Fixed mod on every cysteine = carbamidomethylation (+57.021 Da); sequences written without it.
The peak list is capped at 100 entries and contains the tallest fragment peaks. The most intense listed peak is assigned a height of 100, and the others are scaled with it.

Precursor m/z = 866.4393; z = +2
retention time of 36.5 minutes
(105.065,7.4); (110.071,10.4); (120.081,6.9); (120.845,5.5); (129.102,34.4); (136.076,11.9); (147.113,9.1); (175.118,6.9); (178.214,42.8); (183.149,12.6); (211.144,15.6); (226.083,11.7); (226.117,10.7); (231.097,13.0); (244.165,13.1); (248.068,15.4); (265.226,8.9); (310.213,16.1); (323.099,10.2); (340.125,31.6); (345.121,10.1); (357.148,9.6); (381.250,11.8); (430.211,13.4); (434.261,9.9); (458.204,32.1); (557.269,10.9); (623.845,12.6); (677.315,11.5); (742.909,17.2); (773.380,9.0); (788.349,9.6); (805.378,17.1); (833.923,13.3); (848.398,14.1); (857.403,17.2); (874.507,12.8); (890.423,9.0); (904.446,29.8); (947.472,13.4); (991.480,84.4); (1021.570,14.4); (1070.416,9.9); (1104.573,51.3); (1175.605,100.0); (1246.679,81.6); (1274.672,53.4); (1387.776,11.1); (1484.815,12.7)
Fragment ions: 175.12 y1 +R, 677.32 y6, 805.38 y7 +Q, 904.45 y8 +V, 991.48 y9 +S, 1104.57 y10 +L, 1175.61 y11 +A, 1274.67 y12 +V, 1387.78 y13 +L, 1484.82 y14 +P, 742.91 y14++, 248.07 b2 +SC, 345.12 b3 +P, 458.20 b4 +L, 557.27 b5 +V, 788.35 y7-NH3, 430.21 a4, 183.15 internal PL-CO, 211.14 internal PL, 310.21 internal PLV, 381.25 internal PLVA
Proposed peptide: SCPLVALSVQNTAESR
Conf.: very strong
Also possible: nothing close
PTMs: only the fixed ones
Molecular formula: C71H122N22O26S
Bonds covered: 10 of 15
Measured neutral mass: 1730.864 Da
Order not fixed by the main ion series: S1-C2, N11-S15

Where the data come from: Acquired on Orbitrap Fusion ETD with HCD. The peptides are synthetic standards.